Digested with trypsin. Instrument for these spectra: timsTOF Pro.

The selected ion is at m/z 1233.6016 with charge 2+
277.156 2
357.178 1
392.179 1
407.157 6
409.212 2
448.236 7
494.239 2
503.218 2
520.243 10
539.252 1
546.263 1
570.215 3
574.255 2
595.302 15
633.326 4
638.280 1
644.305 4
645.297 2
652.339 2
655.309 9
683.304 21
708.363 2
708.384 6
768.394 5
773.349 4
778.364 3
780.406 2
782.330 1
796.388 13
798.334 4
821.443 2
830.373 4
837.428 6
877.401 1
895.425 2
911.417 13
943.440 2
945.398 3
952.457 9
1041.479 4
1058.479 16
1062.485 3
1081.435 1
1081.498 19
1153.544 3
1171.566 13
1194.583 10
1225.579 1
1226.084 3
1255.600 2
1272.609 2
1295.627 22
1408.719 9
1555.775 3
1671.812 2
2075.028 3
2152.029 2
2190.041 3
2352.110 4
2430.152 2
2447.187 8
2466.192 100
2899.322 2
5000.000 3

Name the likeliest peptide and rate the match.
1. IYDQYLDFITLEDELFC(cam)LR (0.99)

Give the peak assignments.
2466.192 p
1295.627 y10
683.304 b5
1081.498 y8
1058.479 b8
595.302 y4
911.417 b7
796.388 b6
1171.566 b9
520.243 b4
1194.583 y9
952.457 y7
655.309 a5
1408.719 y11
448.236 y3
407.157 internal YDQ
708.384 y5
837.428 y6
768.394 a6
1153.544 b9-H2O
2075.028 y16
1555.775 y12
778.364 b6-H2O
2190.041 y17
1272.609 b10
277.156 b2
503.218 b4-NH3
1255.600 b10-NH3
539.252 internal YLDF
392.179 b3
Another precursor seems to contribute: AMLEEAQGPINFTMLLTLFGDR [z=2] - y4 494.239, b5 574.255, y6 708.363, b7 773.349, b8 830.373